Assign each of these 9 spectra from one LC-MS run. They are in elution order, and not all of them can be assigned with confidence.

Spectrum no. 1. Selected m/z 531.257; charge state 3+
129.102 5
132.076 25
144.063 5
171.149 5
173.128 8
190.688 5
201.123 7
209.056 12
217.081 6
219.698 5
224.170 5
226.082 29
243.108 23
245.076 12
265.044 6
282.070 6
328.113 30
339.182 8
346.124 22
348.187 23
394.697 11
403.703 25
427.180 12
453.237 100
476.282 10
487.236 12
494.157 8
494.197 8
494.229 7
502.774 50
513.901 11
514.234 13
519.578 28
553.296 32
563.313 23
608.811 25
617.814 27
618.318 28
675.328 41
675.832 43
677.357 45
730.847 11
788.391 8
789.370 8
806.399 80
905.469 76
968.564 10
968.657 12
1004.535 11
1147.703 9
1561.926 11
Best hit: NQDETVVENSKNSK
Posterior probability: 99%
PTMs: none | Calculated monoisotopic mass: 1590.7485 Da | From protein: Uncharacterized protein (SS50377_18514, V6LCN7) | Residues the ladder does not order: N1-Q2, N12-K14
Fragment matches: y8^2+ 453.237; y7 806.399; y8 905.469; y9^2+ 502.774; y6 677.357; y12^2+ iso1 675.832; y12^2+ 675.328; y10^2+ 553.296; internal-DET-18 328.113; b2-17 226.082; y11^2+ iso1 618.318; y11^2+ 617.814; y11-18^2+ 608.811; y7^2+ 403.703; y5 563.313; b2 243.108; y3 348.187; internal-DET 346.124; internal-DE 245.076; y13-17^2+ 730.847; y7-18^2+ 394.697; y9 1004.535; y4 476.282; internal-TV-28 173.128; y7-17 789.370; y7-18 788.391; y6^2+ 339.182; internal-TV 201.123; internal-DE-28 217.081; y1-18 129.102

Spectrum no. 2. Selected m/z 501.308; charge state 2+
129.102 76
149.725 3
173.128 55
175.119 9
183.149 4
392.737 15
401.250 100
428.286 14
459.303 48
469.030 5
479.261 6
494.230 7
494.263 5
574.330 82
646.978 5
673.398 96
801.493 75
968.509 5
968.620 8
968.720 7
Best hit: SIKVDGKVR
Posterior probability: 99%
PTMs: none | Calculated monoisotopic mass: 1000.6029 Da | From protein: 40S ribosomal protein S4 (SS50377_14455, V6LN06) | Residues the ladder does not order: S1-I2, G6-V8
Fragment matches: y7^2+ 401.250; y6 673.398; y5 574.330; y7 801.493; a2 173.128; y4 459.303; y7-17^2+ 392.737; b4 428.286; y1 175.119

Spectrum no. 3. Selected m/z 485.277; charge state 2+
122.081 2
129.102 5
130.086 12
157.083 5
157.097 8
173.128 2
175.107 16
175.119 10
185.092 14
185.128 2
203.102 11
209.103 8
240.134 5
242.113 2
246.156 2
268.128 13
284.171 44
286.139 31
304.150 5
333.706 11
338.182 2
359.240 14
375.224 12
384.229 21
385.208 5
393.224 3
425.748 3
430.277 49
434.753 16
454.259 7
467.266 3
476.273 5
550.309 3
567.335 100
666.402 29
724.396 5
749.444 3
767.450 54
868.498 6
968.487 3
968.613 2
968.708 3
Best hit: TTTVHALAR
Posterior probability: 99%
PTMs: none | Calculated monoisotopic mass: 968.5403 Da | From protein: Replication factor C, subunit 3 (SS50377_22950, V6M120) | Residues the ladder does not order: none
Fragment matches: y5 567.335; y7 767.450; y4 430.277; y5^2+ 284.171; b3-18 286.139; y6 666.402; y7^2+ 384.229; a2 175.107; y8^2+ 434.753; b2-18 185.092; y3 359.240; y7-18^2+ 375.224; y6^2+ 333.706; b2 203.102; y1 175.119; internal-HA 209.103; y8 868.498; b4-18 385.208; precursor-18^2+ 476.273; b3 304.150; b7 724.396; y8-18^2+ 425.748; internal-HALA 393.224; y5-17 550.309; y7-18 749.444; internal-TVH 338.182; y2 246.156; internal-AL 185.128

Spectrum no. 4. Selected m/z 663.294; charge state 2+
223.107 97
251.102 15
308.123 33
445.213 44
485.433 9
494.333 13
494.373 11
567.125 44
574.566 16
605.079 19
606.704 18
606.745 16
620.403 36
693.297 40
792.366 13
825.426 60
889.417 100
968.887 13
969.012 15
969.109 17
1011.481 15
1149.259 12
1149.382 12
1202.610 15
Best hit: SYGEPVQEM[+15.9949]NR
Posterior probability: 99%
PTMs: oxidation on M9 | Calculated monoisotopic mass: 1324.5718 Da | From protein: Uncharacterized protein (SS50377_14074, V6LZ23) | Residues the ladder does not order: S1-Y2, Q7-R11
Fragment matches: y7 889.417; a2 223.107; y7-64 825.426; y7^2+ 445.213; y5 693.297; b3 308.123; b2 251.102; y9-64 1011.481; y6 792.366

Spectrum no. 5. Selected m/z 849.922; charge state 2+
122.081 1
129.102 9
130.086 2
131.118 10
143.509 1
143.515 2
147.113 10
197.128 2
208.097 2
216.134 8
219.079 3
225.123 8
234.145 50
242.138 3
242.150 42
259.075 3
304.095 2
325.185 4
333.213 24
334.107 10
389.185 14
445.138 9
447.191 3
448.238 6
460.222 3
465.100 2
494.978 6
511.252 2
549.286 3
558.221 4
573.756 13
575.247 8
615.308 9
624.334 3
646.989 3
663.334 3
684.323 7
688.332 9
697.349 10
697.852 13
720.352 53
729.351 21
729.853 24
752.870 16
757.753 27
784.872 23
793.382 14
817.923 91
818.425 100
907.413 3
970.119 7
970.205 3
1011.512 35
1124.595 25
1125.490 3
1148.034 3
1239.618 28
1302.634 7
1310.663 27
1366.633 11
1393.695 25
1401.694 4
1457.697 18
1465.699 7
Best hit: IQM[+15.9949]ADLYKGNTDVSK
Posterior probability: 99%
PTMs: oxidation on M3 | Calculated monoisotopic mass: 1697.8294 Da | From protein: Ribosomal protein L5 (SS50377_19211, V6LLC9) | Residues the ladder does not order: Y7-K8
Fragment matches: precursor-64^2+ iso1 818.425; precursor-64^2+ 817.923; y7 720.352; y2 234.145; b2 242.150; y9 1011.512; y11 1239.618; y12 1310.663; y10 1124.595; y13-64 1393.695; y13^2+ iso1 729.853; y3 333.213; y14-17^2+ 784.872; y13^2+ 729.351; y13 1457.697; b3 389.185; y14^2+ 793.382; y13-64^2+ iso1 697.852; b12 1366.633; y13-64^2+ 697.349; internal-M[+15.9949]AD 334.107; y1 147.113; y1-18 129.102; b6 688.332; y2-18 216.134; b5 575.247; b2-17 225.123; b12-64 1302.634; b13 1465.699; y4 448.238; b5-17 558.221; b3-64 325.185; b13-64 1401.694; internal-M[+15.9949]A 219.079; y6 663.334; y5 549.286; b4 460.222; b6-64 624.334; internal-M[+15.9949]ADL 447.191; y1-17 130.086; b5-64 511.252

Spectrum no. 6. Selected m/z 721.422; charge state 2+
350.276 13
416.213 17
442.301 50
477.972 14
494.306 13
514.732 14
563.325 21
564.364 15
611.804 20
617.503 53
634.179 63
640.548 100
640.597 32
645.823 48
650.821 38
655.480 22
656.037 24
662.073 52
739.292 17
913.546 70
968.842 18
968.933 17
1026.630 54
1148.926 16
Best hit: SSQLIAQSGKPVVK
Posterior probability: 60%
Fragment matches: y9 913.546; y10 1026.630; y4 442.301; b4 416.213

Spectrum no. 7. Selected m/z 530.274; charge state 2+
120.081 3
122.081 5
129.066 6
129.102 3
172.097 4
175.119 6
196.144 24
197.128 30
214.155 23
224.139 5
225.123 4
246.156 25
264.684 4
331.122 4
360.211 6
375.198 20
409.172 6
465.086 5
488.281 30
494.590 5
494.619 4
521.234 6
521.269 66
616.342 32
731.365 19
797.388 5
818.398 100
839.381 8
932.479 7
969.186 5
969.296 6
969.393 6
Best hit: QISDQLEAR
Posterior probability: 99%
PTMs: none | Calculated monoisotopic mass: 1058.5356 Da | From protein: Uncharacterized protein (SS50377_18533, V6LEX9) | Residues the ladder does not order: Q1-I2
Fragment matches: y7 818.398; precursor-18^2+ 521.269; y5 616.342; y4 488.281; y2 246.156; a2 214.155; y3 375.198; y6 731.365; y1 175.119; b2-18 224.139; b2-17 225.123; internal-SDQ 331.122

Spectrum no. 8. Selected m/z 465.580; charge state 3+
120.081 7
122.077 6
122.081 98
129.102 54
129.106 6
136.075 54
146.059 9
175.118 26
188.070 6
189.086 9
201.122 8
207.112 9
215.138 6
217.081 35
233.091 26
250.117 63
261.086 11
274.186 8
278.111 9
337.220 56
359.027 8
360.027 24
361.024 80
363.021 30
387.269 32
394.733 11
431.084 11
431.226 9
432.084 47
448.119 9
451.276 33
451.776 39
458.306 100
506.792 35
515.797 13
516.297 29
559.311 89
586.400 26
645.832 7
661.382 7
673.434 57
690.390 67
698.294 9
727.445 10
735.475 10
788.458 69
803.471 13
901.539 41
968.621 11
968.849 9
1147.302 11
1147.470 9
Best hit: NYSELDSKALVR
Posterior probability: 99%
PTMs: none | Calculated monoisotopic mass: 1393.7201 Da | From protein: Kinase, CAMK CAMK1 (SS50377_14591, V6LXH1) | Residues the ladder does not order: N1-Y2
Fragment matches: y4 458.306; y10^2+ 559.311; y7 788.458; a2 250.117; y6 673.434; y6^2+ 337.220; immonium Y 136.075; y8 901.539; internal-SE 217.081; y9-18^2+ 506.792; y8^2+ 451.276; y3 387.269; y5 586.400; y1 175.118; y9^2+ 515.797; b2-17 261.086; y7^2+ 394.733; b2 278.111; internal-SE-28 189.086; y2 274.186

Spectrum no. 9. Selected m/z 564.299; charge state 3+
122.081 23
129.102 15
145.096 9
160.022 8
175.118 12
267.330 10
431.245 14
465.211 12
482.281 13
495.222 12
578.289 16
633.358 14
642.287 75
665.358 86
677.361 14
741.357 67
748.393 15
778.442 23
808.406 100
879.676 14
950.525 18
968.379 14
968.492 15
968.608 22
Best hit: SPKPSPALTAVFNSM[+15.9949]K
Posterior probability: 90%
PTMs: oxidation on M15 | Calculated monoisotopic mass: 1689.8760 Da | Residues the ladder does not order: S1-A7, T9-A10, N13-K16
Fragment matches: b7 665.358; y5 642.287; y6 741.357; b8 778.442; b10 950.525; y5-64 578.289; y7-64 748.393; y1-18 129.102; y6-64 677.361; b9-18^2+ 431.245; y4 495.222

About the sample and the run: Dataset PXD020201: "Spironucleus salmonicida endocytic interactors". Sample species: Spironucleus salmonicida. Experimental condition: extract: native anti-HA co-immunoprecipitation eluate. The peptides result from digestion with trypsin. Instrument for these spectra: Orbitrap Fusion Lumos.